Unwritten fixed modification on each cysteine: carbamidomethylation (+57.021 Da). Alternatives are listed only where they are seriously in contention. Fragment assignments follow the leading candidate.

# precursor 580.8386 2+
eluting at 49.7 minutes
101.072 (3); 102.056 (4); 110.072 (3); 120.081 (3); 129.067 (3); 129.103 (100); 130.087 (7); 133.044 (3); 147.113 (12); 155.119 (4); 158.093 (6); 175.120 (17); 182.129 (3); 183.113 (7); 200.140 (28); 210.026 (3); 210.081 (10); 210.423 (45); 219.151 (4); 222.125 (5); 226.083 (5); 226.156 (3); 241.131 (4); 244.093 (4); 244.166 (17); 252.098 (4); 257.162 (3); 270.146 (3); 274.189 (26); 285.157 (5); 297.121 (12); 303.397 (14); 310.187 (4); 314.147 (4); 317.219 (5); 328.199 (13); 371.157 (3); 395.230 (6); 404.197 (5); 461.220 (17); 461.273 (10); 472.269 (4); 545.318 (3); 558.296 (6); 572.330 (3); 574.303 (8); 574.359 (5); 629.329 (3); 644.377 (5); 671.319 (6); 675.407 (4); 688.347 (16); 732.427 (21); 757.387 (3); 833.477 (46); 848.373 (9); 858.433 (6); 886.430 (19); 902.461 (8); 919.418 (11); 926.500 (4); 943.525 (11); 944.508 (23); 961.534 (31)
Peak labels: 129.103 y1-H2O, 833.477 y9, 961.534 y10, 200.140 b2, 944.508 y10-NH3, 732.427 y8, 328.199 b3, 147.113 y1, 943.525 y10-H2O, 461.273 y5, 183.113 b2-NH3, 130.087 y1-NH3, 574.359 y6, 317.219 y3, 285.157 b6-H2O^2+, 472.269 y10-H2O^2+, 675.407 y7, 310.187 b3-H2O, 101.072 immonium Q, 572.330 precursor-NH3^2+, 545.318 y11^2+, 182.129 b2-H2O
Interpretation: AKQTGTLGSGIK
Estimated probability: 99%
Calculated mass: 1159.6561 Da
Share of listed intensity explained: 50%
Bond coverage: 9 of 11
Precursor neutral mass: 1159.663 Da
Order not shown by the fragments: G8-S9, G10-I11

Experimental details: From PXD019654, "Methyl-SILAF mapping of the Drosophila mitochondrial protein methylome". The analysed material came from Drosophila melanogaster. The enzyme used for digestion was trypsin. The spectra were recorded with HCD fragmentation.